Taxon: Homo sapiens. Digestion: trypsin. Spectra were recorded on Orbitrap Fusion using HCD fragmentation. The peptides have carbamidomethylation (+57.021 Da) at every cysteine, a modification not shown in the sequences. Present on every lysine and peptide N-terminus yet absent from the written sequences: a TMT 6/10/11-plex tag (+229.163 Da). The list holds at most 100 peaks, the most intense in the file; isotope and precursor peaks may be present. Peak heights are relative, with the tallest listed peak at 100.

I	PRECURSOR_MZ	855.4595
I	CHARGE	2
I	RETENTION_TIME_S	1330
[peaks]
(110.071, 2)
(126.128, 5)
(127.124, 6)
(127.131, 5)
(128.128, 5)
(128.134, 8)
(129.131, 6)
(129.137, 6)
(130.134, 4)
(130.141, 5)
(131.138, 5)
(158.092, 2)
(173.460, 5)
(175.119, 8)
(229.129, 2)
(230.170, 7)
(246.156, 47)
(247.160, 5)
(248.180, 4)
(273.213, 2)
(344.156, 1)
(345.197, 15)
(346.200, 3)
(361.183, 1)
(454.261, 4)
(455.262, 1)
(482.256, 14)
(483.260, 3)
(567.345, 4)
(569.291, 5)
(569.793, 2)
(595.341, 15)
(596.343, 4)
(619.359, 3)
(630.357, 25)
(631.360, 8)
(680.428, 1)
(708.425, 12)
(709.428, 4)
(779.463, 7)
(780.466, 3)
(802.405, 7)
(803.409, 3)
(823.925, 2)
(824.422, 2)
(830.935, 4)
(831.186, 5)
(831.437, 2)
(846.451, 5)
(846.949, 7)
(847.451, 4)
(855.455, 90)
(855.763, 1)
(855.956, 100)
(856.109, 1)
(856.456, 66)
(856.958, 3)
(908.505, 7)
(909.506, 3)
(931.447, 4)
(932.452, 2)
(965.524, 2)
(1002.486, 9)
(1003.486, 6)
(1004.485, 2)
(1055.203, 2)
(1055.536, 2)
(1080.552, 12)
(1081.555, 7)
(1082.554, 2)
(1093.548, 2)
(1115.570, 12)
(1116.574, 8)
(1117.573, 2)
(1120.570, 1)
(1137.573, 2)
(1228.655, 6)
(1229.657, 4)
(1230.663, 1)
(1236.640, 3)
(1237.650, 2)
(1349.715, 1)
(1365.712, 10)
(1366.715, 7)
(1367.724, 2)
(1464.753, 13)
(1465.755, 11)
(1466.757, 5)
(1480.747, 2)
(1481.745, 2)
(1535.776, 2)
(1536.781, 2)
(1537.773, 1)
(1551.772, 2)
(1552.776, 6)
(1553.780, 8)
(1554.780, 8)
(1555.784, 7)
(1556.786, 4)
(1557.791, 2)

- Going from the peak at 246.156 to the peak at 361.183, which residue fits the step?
  A difference of 115.027 is observed; it matches aspartate (D), residue mass 115.027.

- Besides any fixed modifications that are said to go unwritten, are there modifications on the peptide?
  None to report.

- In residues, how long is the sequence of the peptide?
  Residue count: 14.

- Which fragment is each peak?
  110.071 = immonium H | 126.128 = reporter | 127.124 = reporter | 127.131 = reporter | 128.128 = reporter | 128.134 = reporter | 129.131 = reporter | 129.137 = reporter | 130.134 = reporter | 130.141 = reporter | 131.138 = reporter | 158.092 = y1-NH3 | 175.119 = y1 | 229.129 = y2-NH3 | 230.170 = cleaved tag | 246.156 = y2 | 247.160 = y2 iso1 | 344.156 = y3-NH3 | 345.197 = b1 | 346.200 = b1 iso1 | 361.183 = y3 | 454.261 = a2 | 455.262 = a2 iso1 | 482.256 = b2 | 483.260 = b2 iso1 | 567.345 = a3 | 569.291 = b9²⁺ | 569.793 = b9²⁺ iso1 | 595.341 = b3 | 596.343 = b3 iso1 | 630.357 = y6 | 631.360 = y6 iso1 | 680.428 = a4 | 708.425 = b4 | 709.428 = b4 iso1 | 779.463 = b5 | 780.466 = b5 iso1 | 802.405 = y8 | 803.409 = y8 iso1 | 846.451 = p-H2O²⁺ | 846.949 = p-NH3²⁺ | 847.451 = p-NH3²⁺ iso1 | 855.455 = p²⁺ | 855.956 = p²⁺ iso1 | 856.456 = p²⁺ iso2 | 856.958 = p²⁺ iso3 | 908.505 = b6 | 909.506 = b6 iso1 | 931.447 = y9 | 932.452 = y9 iso1 | 965.524 = b7 | 1002.486 = y10 | 1003.486 = y10 iso1 | 1004.485 = y10 iso2 | 1080.552 = b8 | 1081.555 = b8 iso1 | 1082.554 = b8 iso2 | 1115.570 = y11 | 1116.574 = y11 iso1 | 1117.573 = y11 iso2 | 1137.573 = b9 | 1228.655 = y12 | 1229.657 = y12 iso1 | 1230.663 = y12 iso2 | 1236.640 = b10 | 1237.650 = b10 iso1 | 1349.715 = b11 | 1365.712 = y13 | 1366.715 = y13 iso1 | 1367.724 = y13 iso2 | 1464.753 = b12 | 1465.755 = b12 iso1 | 1466.757 = b12 iso2

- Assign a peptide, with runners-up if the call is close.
  1. DHLLAEGDGVLDAR	0.99

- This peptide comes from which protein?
  Profilin-3 (PFN3, P60673), residues 76 to 89.